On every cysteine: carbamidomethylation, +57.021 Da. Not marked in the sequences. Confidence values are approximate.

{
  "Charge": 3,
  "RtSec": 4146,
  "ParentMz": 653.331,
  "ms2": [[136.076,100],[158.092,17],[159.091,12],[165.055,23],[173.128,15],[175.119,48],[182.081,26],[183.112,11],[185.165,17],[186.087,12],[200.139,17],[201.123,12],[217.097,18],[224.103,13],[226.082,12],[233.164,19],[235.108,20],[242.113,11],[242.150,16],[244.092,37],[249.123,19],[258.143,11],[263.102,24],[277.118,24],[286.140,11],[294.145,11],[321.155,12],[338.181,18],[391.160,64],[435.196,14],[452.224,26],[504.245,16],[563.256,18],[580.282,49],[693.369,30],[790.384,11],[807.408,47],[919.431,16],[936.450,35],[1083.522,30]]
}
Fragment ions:
mz,ion
136.08,Imm-Y
158.09,y1-NH3+
175.12,y1+
235.11,a2+
242.15,LQ internal
244.09,DQ internal
249.12,FE-CO internal
263.10,b2+
277.12,FE internal
321.16,y2-NH3+
338.18,y2+
391.16,b3+
435.20,y3-NH3+
452.22,y3+
504.25,IFEN internal
563.26,y4-NH3+
580.28,y4+
693.37,y5+
790.38,y6-NH3+
807.41,y6+
919.43,y7-NH3+
936.45,y7+
1083.52,y8+
Possible identities: {"FDQRSKIFENLQNYR": "high, 99%"}
Mods: none
Elemental formula: C87H132N26O26
Theoretical neutral mass: 1956.9806 Da
Intensity explained: 73%
Bonds covered: 10 of 14
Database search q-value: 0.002
Measured neutral mass: 1956.971 Da

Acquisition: For digestion, trypsin was used. The technique used to fragment the peptides was HCD.